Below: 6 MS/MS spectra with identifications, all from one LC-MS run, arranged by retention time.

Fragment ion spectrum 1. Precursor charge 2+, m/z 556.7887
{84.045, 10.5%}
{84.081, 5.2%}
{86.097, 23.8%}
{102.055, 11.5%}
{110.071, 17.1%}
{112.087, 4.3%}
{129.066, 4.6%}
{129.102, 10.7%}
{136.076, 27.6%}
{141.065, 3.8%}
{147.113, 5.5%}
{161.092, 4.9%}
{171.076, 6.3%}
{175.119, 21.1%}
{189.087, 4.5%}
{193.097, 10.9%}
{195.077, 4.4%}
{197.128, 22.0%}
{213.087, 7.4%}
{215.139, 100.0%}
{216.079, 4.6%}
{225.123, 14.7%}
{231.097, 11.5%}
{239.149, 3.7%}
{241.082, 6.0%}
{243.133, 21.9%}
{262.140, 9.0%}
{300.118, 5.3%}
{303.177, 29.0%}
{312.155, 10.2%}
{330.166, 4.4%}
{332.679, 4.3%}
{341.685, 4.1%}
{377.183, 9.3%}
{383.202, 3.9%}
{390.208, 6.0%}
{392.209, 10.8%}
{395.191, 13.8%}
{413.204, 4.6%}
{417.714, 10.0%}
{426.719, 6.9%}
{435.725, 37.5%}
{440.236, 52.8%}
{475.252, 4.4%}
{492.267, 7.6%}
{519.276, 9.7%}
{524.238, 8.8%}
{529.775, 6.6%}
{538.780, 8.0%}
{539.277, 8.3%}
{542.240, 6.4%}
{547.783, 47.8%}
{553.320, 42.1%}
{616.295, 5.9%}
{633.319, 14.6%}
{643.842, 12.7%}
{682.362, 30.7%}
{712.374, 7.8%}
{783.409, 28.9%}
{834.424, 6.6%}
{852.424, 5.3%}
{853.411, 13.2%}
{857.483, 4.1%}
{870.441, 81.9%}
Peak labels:
ion	m/z
y1	175.119
y2	303.177
y3	440.236
y4	553.320
y5	682.362
y5++	341.685
y6	783.409
y6++	392.209
y7	870.441
y7++	435.725
y8++	492.267
b2	243.133
b3	330.166
y5-H2O++	332.679
y6-H2O++	383.202
y7-H2O	852.424
y7-NH3	853.411
y7-H2O++	426.719
b2-H2O	225.123
b3-H2O	312.155
b4-H2O	413.204
b5-H2O	542.240
a1	102.055
a2	215.139
prec-H2O++	547.783
internal ST-CO	161.092
internal ST-H2O	171.076
internal ST	189.087
internal TE-H2O	213.087
internal TE	231.097
imm E-H2O	84.045
imm L/I	86.097
imm H	110.071
imm R-NH3	112.087
Sequences that fit:
- ELSTEIHQR | 0.99
Molecular formula: C46H77N15O17; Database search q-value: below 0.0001; Protein match: Eukaryotic translation initiation factor 5 (NEZAVI_LOCUS10206, A0A9P0HFR4); Neutral mass: 1111.563 Da

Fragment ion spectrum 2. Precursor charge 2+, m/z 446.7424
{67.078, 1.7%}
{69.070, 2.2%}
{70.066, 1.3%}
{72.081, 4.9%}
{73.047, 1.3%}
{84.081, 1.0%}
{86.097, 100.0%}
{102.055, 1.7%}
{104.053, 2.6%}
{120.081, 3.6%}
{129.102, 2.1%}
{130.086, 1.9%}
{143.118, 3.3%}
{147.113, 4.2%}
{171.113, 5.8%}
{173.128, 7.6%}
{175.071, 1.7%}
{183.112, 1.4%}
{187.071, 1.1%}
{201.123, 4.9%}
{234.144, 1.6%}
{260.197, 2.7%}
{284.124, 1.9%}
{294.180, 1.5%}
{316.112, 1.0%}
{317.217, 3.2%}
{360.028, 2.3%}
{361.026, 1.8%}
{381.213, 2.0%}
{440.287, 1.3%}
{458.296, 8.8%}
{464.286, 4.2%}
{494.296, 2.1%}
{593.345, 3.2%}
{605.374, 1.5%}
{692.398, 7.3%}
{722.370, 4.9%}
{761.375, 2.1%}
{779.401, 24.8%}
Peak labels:
ion	m/z
y1	147.113
y2	260.197
y3	317.217
y4	464.286
y6	722.370
b2	171.113
y1-H2O	129.102
y1-NH3	130.086
y7-H2O	761.375
a2	143.118
internal GE	187.071
internal GEE	316.112
imm K-NH3	84.081
imm L/I	86.097
imm E	102.055
imm F	120.081
Sequences that fit:
- LGEEFGIK | 0.99
Molecular formula: C41H65N9O13; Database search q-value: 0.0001; Protein match: Asparagine synthetase [glutamine-hydrolyzing] (NEZAVI_LOCUS5602, A0A9P0EAP7); Neutral mass: 891.470 Da

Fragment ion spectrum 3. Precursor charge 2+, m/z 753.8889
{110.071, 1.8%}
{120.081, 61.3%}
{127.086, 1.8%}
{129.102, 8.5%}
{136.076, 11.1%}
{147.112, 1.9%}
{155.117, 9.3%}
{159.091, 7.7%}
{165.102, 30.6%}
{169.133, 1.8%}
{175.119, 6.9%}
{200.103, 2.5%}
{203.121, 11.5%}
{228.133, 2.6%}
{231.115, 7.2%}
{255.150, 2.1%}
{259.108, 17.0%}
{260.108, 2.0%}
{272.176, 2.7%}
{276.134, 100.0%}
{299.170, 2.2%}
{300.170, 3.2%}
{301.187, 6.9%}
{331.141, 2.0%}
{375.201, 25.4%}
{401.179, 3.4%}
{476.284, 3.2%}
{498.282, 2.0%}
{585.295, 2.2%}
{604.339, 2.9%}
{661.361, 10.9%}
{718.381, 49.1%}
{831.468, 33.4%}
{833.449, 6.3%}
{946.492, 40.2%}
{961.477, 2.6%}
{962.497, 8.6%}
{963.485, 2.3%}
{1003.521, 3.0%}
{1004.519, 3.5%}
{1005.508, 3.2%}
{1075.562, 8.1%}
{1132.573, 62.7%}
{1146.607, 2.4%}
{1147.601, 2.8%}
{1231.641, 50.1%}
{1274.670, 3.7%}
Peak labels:
ion	m/z
y1	175.119
y4	476.284
y5	604.339
y6	661.361
y7	718.381
y8	831.468
y9	946.492
y10	1132.573
y11	1231.641
b2	276.134
b3	375.201
b2-NH3	259.108
internal QV	228.133
internal VWD	401.179
imm F	120.081
imm W	159.091
Sequences that fit:
- FQVWDLGGQTSIR | 0.90
Molecular formula: C68H103N19O20; Neutral mass: 1505.763 Da

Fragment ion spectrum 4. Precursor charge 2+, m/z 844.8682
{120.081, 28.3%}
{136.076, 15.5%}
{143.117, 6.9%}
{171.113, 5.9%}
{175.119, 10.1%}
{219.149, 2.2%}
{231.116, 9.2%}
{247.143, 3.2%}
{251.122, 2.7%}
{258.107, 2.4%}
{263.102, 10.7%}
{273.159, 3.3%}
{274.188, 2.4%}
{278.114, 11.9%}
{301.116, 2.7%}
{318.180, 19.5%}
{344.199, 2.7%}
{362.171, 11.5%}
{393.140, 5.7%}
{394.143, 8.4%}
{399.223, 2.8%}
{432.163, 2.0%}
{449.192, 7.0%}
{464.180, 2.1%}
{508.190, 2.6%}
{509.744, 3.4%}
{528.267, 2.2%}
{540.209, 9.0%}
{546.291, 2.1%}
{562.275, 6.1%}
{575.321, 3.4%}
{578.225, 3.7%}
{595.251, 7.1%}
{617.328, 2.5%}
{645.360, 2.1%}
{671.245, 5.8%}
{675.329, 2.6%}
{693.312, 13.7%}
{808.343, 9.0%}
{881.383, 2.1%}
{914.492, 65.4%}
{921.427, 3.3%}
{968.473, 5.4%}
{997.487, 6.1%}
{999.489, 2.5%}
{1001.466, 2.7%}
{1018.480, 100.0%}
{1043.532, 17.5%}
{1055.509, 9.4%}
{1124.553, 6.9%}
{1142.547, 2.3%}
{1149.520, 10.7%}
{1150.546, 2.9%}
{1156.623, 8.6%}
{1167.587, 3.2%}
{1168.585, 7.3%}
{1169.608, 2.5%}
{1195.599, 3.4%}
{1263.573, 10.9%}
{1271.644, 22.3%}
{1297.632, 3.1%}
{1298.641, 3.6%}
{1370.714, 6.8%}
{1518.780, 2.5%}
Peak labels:
ion	m/z
y1	175.119
y3	449.192
y4	562.275
y5	693.312
y6	808.343
y7	921.427
y8	1018.480
y8++	509.744
y9	1149.520
y10	1263.573
b2	263.102
b4	540.209
b5	671.245
b7	881.383
y3-NH3	432.163
internal YN	278.114
internal DYN	393.140
imm F	120.081
imm Y	136.076
Sequences that fit:
- FDYNMPIDMIC(cam)NR | 0.99
Molecular formula: C72H109N19O22S3; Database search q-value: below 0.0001; Protein match: Proteasome subunit alpha type (NEZAVI_LOCUS10931, A0A9P0MSU5); Neutral mass: 1687.722 Da

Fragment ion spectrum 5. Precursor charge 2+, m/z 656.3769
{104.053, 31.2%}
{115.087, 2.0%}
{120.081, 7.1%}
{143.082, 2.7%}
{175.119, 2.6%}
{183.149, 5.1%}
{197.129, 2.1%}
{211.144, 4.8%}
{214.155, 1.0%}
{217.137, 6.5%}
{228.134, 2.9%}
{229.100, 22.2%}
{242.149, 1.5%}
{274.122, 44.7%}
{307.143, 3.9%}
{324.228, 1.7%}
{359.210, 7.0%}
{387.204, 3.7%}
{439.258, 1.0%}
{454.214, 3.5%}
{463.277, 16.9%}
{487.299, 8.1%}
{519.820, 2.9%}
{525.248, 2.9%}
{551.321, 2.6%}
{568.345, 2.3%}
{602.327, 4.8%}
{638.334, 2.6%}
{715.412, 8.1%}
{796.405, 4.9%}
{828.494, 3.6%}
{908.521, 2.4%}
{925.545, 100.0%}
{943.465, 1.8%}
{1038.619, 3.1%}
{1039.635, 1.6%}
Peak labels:
ion	m/z
y1	175.119
y4	487.299
y5	602.327
y6	715.412
y7	828.494
y8	925.545
y8++	463.277
y9++	519.820
b2	143.082
b3	274.122
b4	387.204
y8-NH3	908.521
a2	115.087
a4	359.210
internal IP-CO	183.149
internal IP	211.144
internal IPL	324.228
internal PLLD	439.258
imm M	104.053
Sequences that fit:
- AAMIPLLDLAQR | 0.99
Molecular formula: C58H102N16O16S; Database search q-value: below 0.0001; Protein match: NADH dehydrogenase [ubiquinone] flavoprotein 2, mitochondrial (NEZAVI_LOCUS9012, A0A9P0HCY7); Neutral mass: 1310.739 Da

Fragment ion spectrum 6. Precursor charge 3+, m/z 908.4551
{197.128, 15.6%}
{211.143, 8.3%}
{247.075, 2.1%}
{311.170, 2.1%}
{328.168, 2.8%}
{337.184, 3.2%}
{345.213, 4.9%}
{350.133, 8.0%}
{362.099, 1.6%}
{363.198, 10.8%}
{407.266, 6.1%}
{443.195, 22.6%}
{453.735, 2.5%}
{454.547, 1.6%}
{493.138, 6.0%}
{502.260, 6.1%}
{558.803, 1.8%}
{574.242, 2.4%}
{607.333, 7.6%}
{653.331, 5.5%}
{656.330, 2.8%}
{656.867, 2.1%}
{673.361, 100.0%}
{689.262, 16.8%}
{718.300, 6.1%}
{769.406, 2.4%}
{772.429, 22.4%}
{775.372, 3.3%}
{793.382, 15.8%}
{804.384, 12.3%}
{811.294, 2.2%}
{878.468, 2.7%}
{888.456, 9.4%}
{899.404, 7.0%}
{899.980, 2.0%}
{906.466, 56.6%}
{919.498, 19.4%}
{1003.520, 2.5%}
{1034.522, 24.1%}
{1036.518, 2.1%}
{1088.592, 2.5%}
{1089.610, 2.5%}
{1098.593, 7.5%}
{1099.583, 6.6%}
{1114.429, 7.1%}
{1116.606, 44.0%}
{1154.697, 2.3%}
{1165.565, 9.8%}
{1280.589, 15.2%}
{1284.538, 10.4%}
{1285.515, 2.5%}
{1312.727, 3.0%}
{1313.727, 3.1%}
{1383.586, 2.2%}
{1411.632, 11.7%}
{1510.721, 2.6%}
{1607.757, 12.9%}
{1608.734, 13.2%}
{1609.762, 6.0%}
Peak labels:
ion	m/z
y3	363.198
y6	673.361
y6++	337.184
y7	772.429
y8	919.498
y9	1034.522
y10	1165.565
y11	1280.589
y12	1411.632
y14	1607.757
y14++	804.384
b7	793.382
b8	906.466
b8++	453.735
b9	1003.520
b9++	502.260
b10	1116.606
b10++	558.803
b11++	607.333
b12	1312.727
b12++	656.867
y6-NH3	656.330
b7-H2O	775.372
b8-H2O	888.456
b10-H2O	1098.593
b10-NH3	1099.583
a8	878.468
internal PV	197.128
internal IP	211.143
internal MD	247.075
internal VPN	311.170
internal PVM	328.168
internal DMD	362.099
internal PLPV	407.266
internal PVMD	443.195
internal MDMD	493.138
internal PLPVMD	653.331
internal PVMDMD	689.262
b12 M+1	1313.727
Sequences that fit:
- HPEITTNIPLPVMDMDFVPNVSTR | 0.99
Molecular formula: C120H191N31O37S2; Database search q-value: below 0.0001; Protein match: Nuclear pore complex protein Nup205 (NEZAVI_LOCUS5634, A0A9P0EHB6); Neutral mass: 2722.343 Da

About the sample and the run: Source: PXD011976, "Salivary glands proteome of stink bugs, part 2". The sample was prepared from Nezara viridula. Recorded for this sample: material: salivary glands; sex and stage: mature female; extract: soluble protein extract, trypsin digest. Peptides were generated by digestion with trypsin. Tandem mass spectra were obtained on Q Exactive Plus.